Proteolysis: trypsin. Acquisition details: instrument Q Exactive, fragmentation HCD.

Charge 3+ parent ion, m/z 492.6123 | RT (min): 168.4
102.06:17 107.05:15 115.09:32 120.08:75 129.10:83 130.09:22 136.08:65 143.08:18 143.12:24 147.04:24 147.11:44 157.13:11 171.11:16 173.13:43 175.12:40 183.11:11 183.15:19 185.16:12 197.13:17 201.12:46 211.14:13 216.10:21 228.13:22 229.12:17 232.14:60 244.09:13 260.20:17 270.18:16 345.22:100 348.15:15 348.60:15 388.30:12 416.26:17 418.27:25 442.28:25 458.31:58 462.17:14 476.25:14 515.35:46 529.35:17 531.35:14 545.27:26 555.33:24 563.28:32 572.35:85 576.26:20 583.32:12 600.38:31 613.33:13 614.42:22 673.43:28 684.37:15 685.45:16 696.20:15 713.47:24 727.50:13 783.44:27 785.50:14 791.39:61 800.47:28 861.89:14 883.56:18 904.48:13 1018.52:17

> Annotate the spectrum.
175.12 is y1 | 232.14 is y2 | 345.22 is y3 | 458.31 is y4 | 572.35 is y5 | 800.47 is y7 | 476.25 is b4 | 563.28 is b5 | 791.39 is b7 | 904.48 is b8 | 1018.52 is b9 | 555.33 is y5-17 | 783.44 is y7-17 | 545.27 is b5-18 | 348.15 is int. SPY | 576.26 is int. PYSID | 136.08 is imm Y

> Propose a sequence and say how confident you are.
1. KSPYSIDLNLLGR (prob. 99%)

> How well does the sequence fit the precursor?
That is an error of +0.5 ppm, since the calculated m/z is 492.6121.

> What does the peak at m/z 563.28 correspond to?
The annotation at m/z 563.28 is b5, which stands for the first 5 residues (KSPYS), charge 1+.